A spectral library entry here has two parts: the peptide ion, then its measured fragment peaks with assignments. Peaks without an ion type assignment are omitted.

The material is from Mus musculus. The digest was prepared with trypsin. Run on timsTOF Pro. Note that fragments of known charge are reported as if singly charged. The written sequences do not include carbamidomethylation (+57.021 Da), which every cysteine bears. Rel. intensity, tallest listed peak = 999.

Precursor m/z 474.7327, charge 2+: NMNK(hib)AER
218.096 63 a_2+
246.094 69 b_2+
375.197 190 y_3+
417.706 88 y_6++
589.335 91 y_4+
685.364 56 y_5-H2O+
703.371 999 y_5+
774.352 34 b_6+
834.410 78 y_6+
Confidence in the match: probable